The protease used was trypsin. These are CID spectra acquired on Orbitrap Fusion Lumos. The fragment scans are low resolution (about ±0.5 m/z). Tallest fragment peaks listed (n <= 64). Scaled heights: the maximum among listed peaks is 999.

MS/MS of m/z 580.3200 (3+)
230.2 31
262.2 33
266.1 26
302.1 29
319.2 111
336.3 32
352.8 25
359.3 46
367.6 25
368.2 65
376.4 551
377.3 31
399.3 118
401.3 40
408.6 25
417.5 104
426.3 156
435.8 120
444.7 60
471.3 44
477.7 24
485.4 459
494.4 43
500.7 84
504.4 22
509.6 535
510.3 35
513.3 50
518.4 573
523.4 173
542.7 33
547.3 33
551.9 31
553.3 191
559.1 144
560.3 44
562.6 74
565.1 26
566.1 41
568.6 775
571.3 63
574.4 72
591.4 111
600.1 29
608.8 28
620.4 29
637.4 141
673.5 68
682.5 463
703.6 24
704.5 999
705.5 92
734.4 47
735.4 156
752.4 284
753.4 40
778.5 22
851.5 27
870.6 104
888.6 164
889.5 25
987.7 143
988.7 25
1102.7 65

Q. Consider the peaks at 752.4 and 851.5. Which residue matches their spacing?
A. Between the peaks lies a gap of 99.1, matching valine (V), for which the residue mass is 99.1.

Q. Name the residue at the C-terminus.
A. Lysine (K).

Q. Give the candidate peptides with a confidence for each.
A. [TMT6plex]-DVFLPSVDNM[Oxidation]K[TMT6plex] 99%

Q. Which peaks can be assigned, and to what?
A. 704.5 (b4), 518.4 (y7++), 376.4 (y1), 509.6 (y7-H2O++), 682.5 (b10++), 485.4 (b7-H2O++), 752.4 (y4), 523.4 (y2), 888.6 (b6), 426.3 (y5++ or b2-H2O), 735.4 (y4-NH3), 987.7 (b7), 637.4 (y3), 435.8 (b6-H2O++), 319.2 (y3++), 591.4 (b3), 870.6 (b6-H2O), 417.5 (y5-H2O++), 705.5 (b4 isotope), 1102.7 (b8), 734.4 (y4-H2O), 494.4 (b7++), 401.3 (b5++), 753.4 (y4 isotope), 262.2 (y2++), 377.3 (y1 isotope), 551.9 (b8++), 620.4 (y3-NH3), 608.8 (b9++), 851.5 (y5), 889.5 (b6 isotope), 988.7 (b7 isotope)